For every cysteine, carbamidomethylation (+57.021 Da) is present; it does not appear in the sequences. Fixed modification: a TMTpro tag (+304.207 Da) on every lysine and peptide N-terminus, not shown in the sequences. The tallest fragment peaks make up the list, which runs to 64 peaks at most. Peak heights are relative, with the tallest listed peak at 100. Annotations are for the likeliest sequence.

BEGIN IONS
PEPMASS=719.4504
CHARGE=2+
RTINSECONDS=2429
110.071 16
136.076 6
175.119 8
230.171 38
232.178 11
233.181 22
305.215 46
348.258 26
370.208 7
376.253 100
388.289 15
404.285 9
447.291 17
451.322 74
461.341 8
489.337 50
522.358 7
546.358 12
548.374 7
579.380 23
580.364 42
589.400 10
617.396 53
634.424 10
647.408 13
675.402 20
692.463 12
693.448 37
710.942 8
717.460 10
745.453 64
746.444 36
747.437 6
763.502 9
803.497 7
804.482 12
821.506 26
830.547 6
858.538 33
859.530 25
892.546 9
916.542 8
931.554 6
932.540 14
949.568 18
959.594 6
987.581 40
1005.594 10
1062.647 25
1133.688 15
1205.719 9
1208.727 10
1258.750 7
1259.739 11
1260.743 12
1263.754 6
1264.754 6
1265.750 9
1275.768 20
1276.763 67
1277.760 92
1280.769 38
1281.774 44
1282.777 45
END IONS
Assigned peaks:
ion	m/z
y1+	451.322
y2+	580.364
y3+	693.448
y4+	821.506
y5+	949.568
y6+	1062.647
b1+	376.253
b2+	489.337
b3+	617.396
b4+	745.453
b5+	858.538
b6+	987.581
y4-H2O+	803.497
y4-NH3+	804.482
y5-H2O+	931.554
y5-NH3+	932.540
a1+	348.258
a2+	461.341
a3+	589.400
a4+	717.460
a5+	830.547
precursor-NH3++	710.942
internal LQQ	370.208
tag ion	305.215
Sequence: ALQQLEK
Confidence in the match: fair
Other contenders: ALGAQIEK [speculative]

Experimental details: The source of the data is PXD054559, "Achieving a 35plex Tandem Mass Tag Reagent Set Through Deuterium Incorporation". Species of origin: Homo sapiens. Sample details: material: cells. Digestion enzyme: trypsin. Spectra were acquired by HCD fragmentation.